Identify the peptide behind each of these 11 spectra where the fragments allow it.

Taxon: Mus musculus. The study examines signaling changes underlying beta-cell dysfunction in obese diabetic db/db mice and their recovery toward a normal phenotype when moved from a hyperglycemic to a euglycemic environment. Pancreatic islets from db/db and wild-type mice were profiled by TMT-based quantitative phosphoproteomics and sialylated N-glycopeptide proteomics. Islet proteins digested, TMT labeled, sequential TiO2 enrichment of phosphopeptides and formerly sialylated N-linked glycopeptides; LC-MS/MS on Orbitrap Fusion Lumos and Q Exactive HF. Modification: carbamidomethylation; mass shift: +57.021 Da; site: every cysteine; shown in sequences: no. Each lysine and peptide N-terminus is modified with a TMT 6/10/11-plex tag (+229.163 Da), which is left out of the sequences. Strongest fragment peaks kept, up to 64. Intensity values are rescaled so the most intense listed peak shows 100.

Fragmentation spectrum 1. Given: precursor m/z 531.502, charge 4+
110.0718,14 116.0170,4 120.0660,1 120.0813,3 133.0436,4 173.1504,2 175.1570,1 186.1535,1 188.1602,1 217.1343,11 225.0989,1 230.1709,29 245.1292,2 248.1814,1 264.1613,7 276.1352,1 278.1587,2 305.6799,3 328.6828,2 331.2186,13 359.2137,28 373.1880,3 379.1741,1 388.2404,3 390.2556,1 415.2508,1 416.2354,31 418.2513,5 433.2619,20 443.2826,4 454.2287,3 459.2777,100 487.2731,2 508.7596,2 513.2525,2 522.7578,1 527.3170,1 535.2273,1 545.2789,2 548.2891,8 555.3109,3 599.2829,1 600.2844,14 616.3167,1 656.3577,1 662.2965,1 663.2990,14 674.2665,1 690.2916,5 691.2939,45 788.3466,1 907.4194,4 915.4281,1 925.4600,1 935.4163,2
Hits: not identified
Neutral mass: 2121.979 Da

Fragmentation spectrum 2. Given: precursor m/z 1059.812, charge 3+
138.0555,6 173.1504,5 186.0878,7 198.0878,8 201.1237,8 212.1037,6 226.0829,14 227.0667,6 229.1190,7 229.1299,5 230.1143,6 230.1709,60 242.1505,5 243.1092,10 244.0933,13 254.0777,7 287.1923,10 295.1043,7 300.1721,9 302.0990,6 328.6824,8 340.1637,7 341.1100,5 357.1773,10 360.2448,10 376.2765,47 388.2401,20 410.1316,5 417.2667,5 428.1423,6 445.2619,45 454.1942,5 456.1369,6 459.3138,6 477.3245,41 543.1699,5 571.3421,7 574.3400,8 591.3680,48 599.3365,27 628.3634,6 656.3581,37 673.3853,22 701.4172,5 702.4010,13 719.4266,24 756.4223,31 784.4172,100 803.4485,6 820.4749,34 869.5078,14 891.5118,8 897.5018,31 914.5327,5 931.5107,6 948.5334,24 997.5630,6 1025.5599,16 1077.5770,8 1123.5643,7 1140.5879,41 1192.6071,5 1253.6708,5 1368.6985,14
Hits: unidentified
Neutral mass: 3176.414 Da

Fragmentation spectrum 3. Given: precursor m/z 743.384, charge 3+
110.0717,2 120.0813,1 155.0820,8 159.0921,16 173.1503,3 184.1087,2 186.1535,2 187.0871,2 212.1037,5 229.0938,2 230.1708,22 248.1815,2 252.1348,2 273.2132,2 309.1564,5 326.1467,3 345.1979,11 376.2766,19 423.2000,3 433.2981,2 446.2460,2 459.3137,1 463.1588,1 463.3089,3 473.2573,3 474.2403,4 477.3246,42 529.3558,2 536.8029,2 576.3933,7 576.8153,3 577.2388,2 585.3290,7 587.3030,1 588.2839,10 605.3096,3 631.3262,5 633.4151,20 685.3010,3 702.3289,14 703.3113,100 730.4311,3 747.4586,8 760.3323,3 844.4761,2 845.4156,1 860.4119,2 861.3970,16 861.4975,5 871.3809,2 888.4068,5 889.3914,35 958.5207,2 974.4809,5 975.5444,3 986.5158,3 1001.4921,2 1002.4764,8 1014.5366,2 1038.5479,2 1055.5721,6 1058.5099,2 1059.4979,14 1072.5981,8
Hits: {"DQN[Deamidated]DWIGPPNNNGVTK": "55%", "DQ[Deamidated]NDWIGPPNNNGVTK": "40%"}
Protein: Pancreatic alpha-amylase 2a5 (Amy2a5, P00688) | Position in protein: 365-380 | Neutral mass: 2227.130 Da
Peak assignments for the first candidate:
m/z 376.2766: y1
m/z 477.3246: y2
m/z 576.3933: y3
m/z 633.4151: y4
m/z 747.4586: y5
m/z 861.4975: y6
m/z 975.5444: y7
m/z 1072.5981: y8
m/z 536.8029: y8++
m/z 585.3290: y9++
m/z 345.1979: b1
m/z 473.2573: b2
m/z 588.2839: b3
m/z 703.3113: b4
m/z 889.3914: b5
m/z 1002.4764: b6
m/z 1059.4979: b7
m/z 459.3137: y2-H2O
m/z 730.4311: y5-NH3
m/z 844.4761: y6-NH3
m/z 958.5207: y7-NH3
m/z 1055.5721: y8-NH3
m/z 576.8153: y9-NH3++
m/z 685.3010: b4-H2O
m/z 871.3809: b5-H2O
m/z 861.3970: a5
m/z 974.4809: a6
m/z 155.0820: GP internal
m/z 184.1087: PN-CO internal
m/z 212.1037: PN internal
m/z 229.0938: NN internal
m/z 252.1348: GPP internal
m/z 309.1564: PPN internal
m/z 326.1467: PNN internal
m/z 423.2000: PPNN internal
m/z 159.0921: imm(W)
m/z 230.1708: tag ion

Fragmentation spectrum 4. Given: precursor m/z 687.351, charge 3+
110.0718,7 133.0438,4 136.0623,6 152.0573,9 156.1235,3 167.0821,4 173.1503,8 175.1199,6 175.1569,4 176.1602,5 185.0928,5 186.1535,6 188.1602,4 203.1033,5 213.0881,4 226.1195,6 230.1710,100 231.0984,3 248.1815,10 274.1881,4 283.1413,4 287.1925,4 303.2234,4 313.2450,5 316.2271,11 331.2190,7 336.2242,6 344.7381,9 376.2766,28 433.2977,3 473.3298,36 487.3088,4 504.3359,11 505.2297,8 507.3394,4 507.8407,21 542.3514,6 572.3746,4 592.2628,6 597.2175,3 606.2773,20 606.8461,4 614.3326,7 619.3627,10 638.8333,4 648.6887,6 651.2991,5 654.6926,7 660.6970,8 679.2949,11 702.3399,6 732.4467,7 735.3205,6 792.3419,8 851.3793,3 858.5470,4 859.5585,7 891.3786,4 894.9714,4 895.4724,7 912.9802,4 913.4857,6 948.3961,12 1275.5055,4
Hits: {"TCDEGSS[Phospho]PSKPK": "95%"}
PTMs: phosphorylation on S7 | Protein: NK-tumor recognition protein (Nktr, P30415) | Position in protein: 1054-1065 | Neutral mass: 2059.031 Da | Stretches of unproven order: C2-D3, S6-S7, P8-K10
Peak assignments:
m/z 376.2766: y1
m/z 473.3298: y2
m/z 507.8407: y5++
m/z 331.2190: b1
m/z 606.2773: b3
m/z 735.3205: b4
m/z 792.3419: b5
m/z 542.3514: y6-H3PO4++
m/z 948.3961: b7-H3PO4
m/z 303.2234: a1
m/z 654.6926: precursor-H3PO4+++
m/z 133.0438: imm(C(cam))
m/z 230.1710: tag ion

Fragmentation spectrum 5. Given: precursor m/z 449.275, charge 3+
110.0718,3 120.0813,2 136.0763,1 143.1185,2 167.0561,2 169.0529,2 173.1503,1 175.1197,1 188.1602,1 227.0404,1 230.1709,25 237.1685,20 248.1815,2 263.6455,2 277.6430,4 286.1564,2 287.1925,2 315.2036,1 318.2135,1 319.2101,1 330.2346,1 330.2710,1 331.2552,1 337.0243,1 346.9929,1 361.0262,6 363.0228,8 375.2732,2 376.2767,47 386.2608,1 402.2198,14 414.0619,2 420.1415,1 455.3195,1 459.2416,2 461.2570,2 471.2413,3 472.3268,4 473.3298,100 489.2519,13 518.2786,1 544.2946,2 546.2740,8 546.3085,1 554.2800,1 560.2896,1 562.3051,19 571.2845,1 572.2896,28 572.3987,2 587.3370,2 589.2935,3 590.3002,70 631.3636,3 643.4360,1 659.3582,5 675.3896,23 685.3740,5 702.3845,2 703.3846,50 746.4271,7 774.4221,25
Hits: {"GN[Deamidated]STLAVPK": "99%"}
PTMs: deamidation on N2 | Protein: Lysosomal cobalamin transport escort protein LMBD1 (Lmbrd1, Q8K0B2) | Position in protein: 453-461 | Neutral mass: 1344.803 Da | Stretches of unproven order: none
Peak assignments:
m/z 376.2767: y1
m/z 473.3298: y2
m/z 237.1685: y2++
m/z 572.3987: y3
m/z 643.4360: y4
m/z 287.1925: b1
m/z 402.2198: b2
m/z 489.2519: b3
m/z 590.3002: b4
m/z 703.3846: b5
m/z 774.4221: b6
m/z 455.3195: y2-H2O
m/z 471.2413: b3-H2O
m/z 572.2896: b4-H2O
m/z 685.3740: b5-H2O
m/z 461.2570: a3
m/z 562.3051: a4
m/z 675.3896: a5
m/z 746.4271: a6
m/z 230.1709: tag ion

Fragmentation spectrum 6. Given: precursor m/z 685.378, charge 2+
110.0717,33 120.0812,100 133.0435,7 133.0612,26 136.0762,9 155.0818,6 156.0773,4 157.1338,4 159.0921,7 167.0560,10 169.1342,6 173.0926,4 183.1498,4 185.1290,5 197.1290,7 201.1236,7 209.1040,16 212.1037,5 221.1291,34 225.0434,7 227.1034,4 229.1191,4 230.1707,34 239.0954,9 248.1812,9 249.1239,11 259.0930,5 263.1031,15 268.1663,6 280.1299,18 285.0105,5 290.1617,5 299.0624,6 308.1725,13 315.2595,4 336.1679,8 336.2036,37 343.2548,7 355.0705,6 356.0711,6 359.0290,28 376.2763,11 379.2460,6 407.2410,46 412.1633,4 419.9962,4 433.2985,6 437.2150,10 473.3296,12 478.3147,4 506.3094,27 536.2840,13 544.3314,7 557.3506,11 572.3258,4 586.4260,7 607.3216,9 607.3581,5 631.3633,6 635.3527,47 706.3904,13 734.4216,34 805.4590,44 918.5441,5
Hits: no peptide assigned
Neutral mass: 1368.741 Da

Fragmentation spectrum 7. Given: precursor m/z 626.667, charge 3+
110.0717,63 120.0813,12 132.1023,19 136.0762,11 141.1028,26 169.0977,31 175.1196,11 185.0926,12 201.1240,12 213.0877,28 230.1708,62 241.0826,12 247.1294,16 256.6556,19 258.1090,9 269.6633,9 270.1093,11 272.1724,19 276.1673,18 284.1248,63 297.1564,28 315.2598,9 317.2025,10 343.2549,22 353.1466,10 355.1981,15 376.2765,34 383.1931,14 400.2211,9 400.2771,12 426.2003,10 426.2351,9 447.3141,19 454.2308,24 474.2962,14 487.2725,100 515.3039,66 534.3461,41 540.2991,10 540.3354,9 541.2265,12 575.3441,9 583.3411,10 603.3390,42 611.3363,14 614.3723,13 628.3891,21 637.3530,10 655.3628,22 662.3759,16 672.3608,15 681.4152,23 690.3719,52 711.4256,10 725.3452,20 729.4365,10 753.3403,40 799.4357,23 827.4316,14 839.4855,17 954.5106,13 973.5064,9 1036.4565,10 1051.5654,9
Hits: {"IMESHPN[Deamidated]GTFSAK": "99%"}
PTMs: deamidation on N7 | Protein: Immunoglobulin heavy constant mu (Ighm, P01872) | Position in protein: 274-286 | Neutral mass: 1876.979 Da | Stretches of unproven order: G8-T9
Peak assignments:
m/z 376.2765: y1
m/z 447.3141: y2
m/z 534.3461: y3
m/z 681.4152: y4
m/z 839.4855: y6
m/z 954.5106: y7
m/z 1051.5654: y8
m/z 343.2549: b1
m/z 474.2962: b2
m/z 603.3390: b3
m/z 690.3719: b4
m/z 827.4316: b5
m/z 672.3608: b4-H2O
m/z 315.2598: a1
m/z 575.3441: a3
m/z 662.3759: a4
m/z 799.4357: a5
m/z 270.1093: PN[Deamidated]G internal
m/z 110.0717: imm(H)
m/z 120.0813: imm(F)
m/z 230.1708: tag ion

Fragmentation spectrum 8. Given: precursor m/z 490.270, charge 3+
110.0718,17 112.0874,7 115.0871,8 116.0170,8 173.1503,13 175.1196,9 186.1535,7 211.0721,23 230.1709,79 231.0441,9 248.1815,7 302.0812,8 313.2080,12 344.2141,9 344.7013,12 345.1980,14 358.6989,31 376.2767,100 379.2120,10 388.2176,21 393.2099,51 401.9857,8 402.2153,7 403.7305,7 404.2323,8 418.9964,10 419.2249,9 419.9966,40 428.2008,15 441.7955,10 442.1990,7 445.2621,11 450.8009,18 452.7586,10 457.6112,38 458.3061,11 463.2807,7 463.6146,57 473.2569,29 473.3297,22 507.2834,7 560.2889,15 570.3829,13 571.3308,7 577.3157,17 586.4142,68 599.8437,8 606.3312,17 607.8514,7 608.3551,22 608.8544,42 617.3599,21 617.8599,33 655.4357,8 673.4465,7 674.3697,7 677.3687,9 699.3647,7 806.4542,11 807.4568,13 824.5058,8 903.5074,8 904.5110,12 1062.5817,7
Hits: {"N[Deamidated]QSRS[Phospho]PIK": "75%", "NQ[Deamidated]SRS[Phospho]PIK": "20%"}
Protein: Rap1 GTPase-activating protein 2 (Rap1gap2, Q5SVL6) | Position in protein: 535-542 | Neutral mass: 1467.788 Da
Peak assignments for the first candidate:
m/z 376.2767: y1
m/z 586.4142: y3
m/z 345.1980: b1
m/z 473.2569: b2
m/z 560.2889: b3
m/z 358.6989: b4++
m/z 442.1990: b5++
m/z 655.4357: y4-H3PO4
m/z 699.3647: b4-NH3
m/z 393.2099: b5-H3PO4++
m/z 445.2621: a2
m/z 457.6112: precursor-H3PO4+++
m/z 112.0874: imm(R-NH3)
m/z 230.1709: tag ion

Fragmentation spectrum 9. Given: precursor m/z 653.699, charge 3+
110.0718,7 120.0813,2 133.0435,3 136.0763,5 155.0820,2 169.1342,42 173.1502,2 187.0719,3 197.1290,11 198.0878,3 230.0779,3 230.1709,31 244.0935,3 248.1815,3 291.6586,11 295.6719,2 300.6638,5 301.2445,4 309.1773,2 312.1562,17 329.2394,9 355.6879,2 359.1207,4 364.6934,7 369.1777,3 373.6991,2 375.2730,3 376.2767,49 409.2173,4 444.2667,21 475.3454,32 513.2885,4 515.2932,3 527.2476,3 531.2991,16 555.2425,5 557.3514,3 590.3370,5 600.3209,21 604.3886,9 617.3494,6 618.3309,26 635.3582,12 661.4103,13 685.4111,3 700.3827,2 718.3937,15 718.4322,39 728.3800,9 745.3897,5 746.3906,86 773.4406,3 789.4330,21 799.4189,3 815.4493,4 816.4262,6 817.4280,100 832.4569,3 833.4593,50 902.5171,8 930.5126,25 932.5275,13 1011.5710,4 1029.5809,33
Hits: {"VN[Deamidated]SSQALPVDGGEVK": "99%"}
PTMs: deamidation on N2 | Protein: Neurexin-1 (Nrxn1, Q9CS84) | Position in protein: 189-203 | Neutral mass: 1958.075 Da | Stretches of unproven order: none
Peak assignments:
m/z 376.2767: y1
m/z 475.3454: y2
m/z 604.3886: y3
m/z 661.4103: y4
m/z 718.4322: y5
m/z 833.4593: y6
m/z 932.5275: y7
m/z 1029.5809: y8
m/z 515.2932: y8++
m/z 329.2394: b1
m/z 444.2667: b2
m/z 531.2991: b3
m/z 618.3309: b4
m/z 746.3906: b5
m/z 817.4280: b6
m/z 930.5126: b7
m/z 815.4493: y6-H2O
m/z 816.4262: y6-NH3
m/z 1011.5710: y8-H2O
m/z 513.2885: b3-H2O
m/z 600.3209: b4-H2O
m/z 728.3800: b5-H2O
m/z 799.4189: b6-H2O
m/z 301.2445: a1
m/z 590.3370: a4
m/z 718.3937: a5
m/z 789.4330: a6
m/z 902.5171: a7
m/z 169.1342: PV-CO internal
m/z 187.0719: GE internal
m/z 197.1290: PV internal
m/z 230.0779: DGG internal
m/z 244.0935: GGE internal
m/z 312.1562: PVD internal
m/z 359.1207: DGGE internal
m/z 369.1777: PVDG internal
m/z 555.2425: PVDGGE internal
m/z 230.1709: tag ion

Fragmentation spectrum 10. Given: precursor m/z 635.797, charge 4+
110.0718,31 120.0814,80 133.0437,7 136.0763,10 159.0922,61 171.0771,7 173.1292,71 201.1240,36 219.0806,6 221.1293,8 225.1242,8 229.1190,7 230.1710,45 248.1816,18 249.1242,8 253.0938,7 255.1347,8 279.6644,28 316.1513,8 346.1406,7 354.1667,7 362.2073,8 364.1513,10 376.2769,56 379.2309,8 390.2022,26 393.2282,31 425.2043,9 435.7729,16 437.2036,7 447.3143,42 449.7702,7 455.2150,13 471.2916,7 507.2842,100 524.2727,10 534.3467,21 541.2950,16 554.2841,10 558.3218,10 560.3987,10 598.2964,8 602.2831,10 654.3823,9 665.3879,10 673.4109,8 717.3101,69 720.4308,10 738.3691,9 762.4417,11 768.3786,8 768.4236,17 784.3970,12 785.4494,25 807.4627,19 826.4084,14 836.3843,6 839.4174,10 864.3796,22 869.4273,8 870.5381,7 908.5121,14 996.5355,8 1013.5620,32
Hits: {"CPDDFWSN[Deamidated]ENHTSCIAK": "50%", "CPDDFWSNEN[Deamidated]HTSCIAK": "50%"}
Protein: Extracellular calcium-sensing receptor (Casr, Q9QY96) | Position in protein: 585-601 | Neutral mass: 2539.159 Da
Peak assignments for the first candidate:
m/z 376.2769: y1
m/z 447.3143: y2
m/z 560.3987: y3
m/z 720.4308: y4
m/z 807.4627: y5
m/z 908.5121: y6
m/z 390.2022: b1
m/z 602.2831: b3
m/z 717.3101: b4
m/z 864.3796: b5
m/z 362.2073: a1
m/z 836.3843: a5
m/z 110.0718: imm(H)
m/z 120.0814: imm(F)
m/z 133.0437: imm(C(cam))
m/z 159.0922: imm(W)
m/z 230.1710: tag ion

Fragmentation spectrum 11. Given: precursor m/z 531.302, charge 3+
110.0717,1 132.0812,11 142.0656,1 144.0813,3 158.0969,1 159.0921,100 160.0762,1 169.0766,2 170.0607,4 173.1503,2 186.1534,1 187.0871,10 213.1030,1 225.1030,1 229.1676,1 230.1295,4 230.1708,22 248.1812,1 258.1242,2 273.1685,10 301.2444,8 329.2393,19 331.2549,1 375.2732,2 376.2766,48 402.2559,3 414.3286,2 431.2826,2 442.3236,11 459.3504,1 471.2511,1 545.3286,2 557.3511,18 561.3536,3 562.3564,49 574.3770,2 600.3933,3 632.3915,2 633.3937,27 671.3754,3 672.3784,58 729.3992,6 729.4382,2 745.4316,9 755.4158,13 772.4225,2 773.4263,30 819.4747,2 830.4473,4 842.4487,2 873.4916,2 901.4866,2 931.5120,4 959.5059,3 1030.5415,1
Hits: {"VIN[Deamidated]DTWAWK": "99%"}
PTMs: deamidation on N3 | Protein: Hypoxia up-regulated protein 1 (Hyou1, Q9JKR6) | Position in protein: 860-868 | Neutral mass: 1590.884 Da | Stretches of unproven order: none
Peak assignments:
m/z 376.2766: y1
m/z 562.3564: y2
m/z 633.3937: y3
m/z 819.4747: y4
m/z 329.2393: b1
m/z 442.3236: b2
m/z 557.3511: b3
m/z 672.3784: b4
m/z 773.4263: b5
m/z 959.5059: b6
m/z 1030.5415: b7
m/z 545.3286: y2-NH3
m/z 273.1685: y2-NH3++
m/z 755.4158: b5-H2O
m/z 301.2444: a1
m/z 414.3286: a2
m/z 745.4316: a5
m/z 931.5120: a6
m/z 230.1295: WA-CO internal
m/z 258.1242: WA internal
m/z 159.0921: imm(W)
m/z 230.1708: tag ion